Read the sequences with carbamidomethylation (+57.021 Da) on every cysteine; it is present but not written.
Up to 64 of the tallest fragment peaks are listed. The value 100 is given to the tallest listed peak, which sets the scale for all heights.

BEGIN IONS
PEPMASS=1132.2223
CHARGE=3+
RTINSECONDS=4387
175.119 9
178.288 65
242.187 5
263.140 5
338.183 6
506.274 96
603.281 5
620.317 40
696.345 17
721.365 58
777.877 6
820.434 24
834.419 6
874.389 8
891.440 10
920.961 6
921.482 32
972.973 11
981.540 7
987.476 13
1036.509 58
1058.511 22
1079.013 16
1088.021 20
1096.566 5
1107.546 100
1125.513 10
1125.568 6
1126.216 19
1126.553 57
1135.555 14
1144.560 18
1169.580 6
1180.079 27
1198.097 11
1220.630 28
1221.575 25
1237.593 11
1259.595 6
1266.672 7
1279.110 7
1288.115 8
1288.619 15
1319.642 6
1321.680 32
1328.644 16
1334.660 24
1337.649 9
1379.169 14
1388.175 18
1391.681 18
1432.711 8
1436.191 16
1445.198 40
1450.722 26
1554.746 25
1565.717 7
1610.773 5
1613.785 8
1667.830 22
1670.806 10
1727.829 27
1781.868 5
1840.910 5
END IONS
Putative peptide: MLNGSHSFLAYLGYLGGYETIADTVTNPAYR
Assignment confidence: high
PTMs: none; Elemental formula: C154H228N38O47S; Monoisotopic mass: 3393.6340 Da; Intensity explained: 88%; Bonds covered: 22 of 30; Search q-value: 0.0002; Organism: Escherichia coli; Order not fixed by the main ion series: M1-F8, P28-A29
Peak annotations: 175.119 [y1] | 338.183 [y2] | 506.274 [y4] | 620.317 [y5] | 696.345 [b13++] | 721.365 [y6] | 777.877 [b14++] | 820.434 [y7] | 834.419 [b15++] | 874.389 [b8] | 891.440 [b17++] | 920.961 [y17++] | 921.482 [y8] | 972.973 [b18++] | 987.476 [b9] | 1036.509 [y9] | 1058.511 [b10] | 1079.013 [b20-H2O++] | 1088.021 [b20++] | 1107.546 [y10] | 1126.216 [p-H2O+++] | 1126.553 [p-NH3+++] | 1135.555 [b21-H2O++] | 1144.560 [b21++] | 1180.079 [b22++] | 1220.630 [y11] | 1221.575 [b11] | 1237.593 [b23++] | 1279.110 [b24-H2O++] | 1288.115 [b24++] | 1288.619 [b24++ 13C] | 1321.680 [y12] | 1328.644 [b25-H2O++] | 1334.660 [b12] | 1337.649 [b25++] | 1379.169 [b26-H2O++] | 1388.175 [b26++] | 1391.681 [b13] | 1432.711 [y13-H2O] | 1436.191 [b27-H2O++] | 1445.198 [b27++] | 1450.722 [y13] | 1554.746 [b14] | 1610.773 [b30++] | 1613.785 [y14] | 1667.830 [b15] | 1670.806 [y15] | 1727.829 [y16] | 1781.868 [b17] | 1840.910 [y17]

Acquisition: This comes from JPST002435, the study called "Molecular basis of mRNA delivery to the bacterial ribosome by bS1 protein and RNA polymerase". This one is from Escherichia coli. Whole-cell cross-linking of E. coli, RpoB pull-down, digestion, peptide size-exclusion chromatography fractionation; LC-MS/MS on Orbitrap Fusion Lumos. Conditions of this sample: fraction: peptide SEC fraction 6. Proteolysis: trypsin. Fragmentation: HCD; instrument: Orbitrap Fusion Lumos.